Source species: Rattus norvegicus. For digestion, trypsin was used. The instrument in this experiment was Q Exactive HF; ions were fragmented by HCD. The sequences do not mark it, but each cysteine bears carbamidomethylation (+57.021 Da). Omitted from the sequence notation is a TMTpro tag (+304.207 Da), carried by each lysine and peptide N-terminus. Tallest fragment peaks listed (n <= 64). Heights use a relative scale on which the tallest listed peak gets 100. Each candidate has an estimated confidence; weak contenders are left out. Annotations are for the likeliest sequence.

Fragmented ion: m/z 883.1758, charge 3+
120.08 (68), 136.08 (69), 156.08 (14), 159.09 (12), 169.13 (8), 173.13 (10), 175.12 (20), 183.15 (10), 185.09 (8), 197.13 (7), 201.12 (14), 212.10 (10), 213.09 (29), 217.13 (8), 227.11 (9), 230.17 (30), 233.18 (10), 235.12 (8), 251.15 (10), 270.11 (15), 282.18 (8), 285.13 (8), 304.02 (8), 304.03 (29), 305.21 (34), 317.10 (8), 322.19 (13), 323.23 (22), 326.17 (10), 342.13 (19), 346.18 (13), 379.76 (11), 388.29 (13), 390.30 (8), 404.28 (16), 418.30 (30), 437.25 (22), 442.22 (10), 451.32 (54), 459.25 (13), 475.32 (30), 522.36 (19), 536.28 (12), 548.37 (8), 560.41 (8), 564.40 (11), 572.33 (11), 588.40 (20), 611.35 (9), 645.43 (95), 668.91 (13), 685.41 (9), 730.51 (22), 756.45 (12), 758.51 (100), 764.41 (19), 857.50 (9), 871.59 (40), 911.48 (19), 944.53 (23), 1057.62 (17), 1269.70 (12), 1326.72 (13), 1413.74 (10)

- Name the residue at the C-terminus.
  Arginine [R].

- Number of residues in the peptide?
  It contains 22 residues.

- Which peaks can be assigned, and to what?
  y1 = 175.12; y2 = 322.19; y3 = 459.25; y4 = 572.33; y5 = 685.41; y6 = 756.45; y7 = 857.50; y8 = 944.53; y9 = 1057.62; y11 = 1269.70; y12 = 1326.72; y13 = 1413.74; b1 = 418.30; b2 = 475.32; b3 = 588.40; b4 = 645.43; b5 = 758.51; b6 = 871.59; y3-NH3 = 442.22; a1 = 390.30; a3 = 560.41; a5 = 730.51; int(SL-CO) = 173.13; int(PD-CO) = 185.09; int(SL) = 201.12; int(PD) = 213.09; int(IH) = 251.15; int(GPD) = 270.11; int(HF) = 285.13; int(PDL) = 326.17; immonium F = 120.08; immonium Y = 136.08; intact tag = 305.21

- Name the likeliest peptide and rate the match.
  LGIGLLYSLSGPDLSTALIHFR
Reliability: high, 99%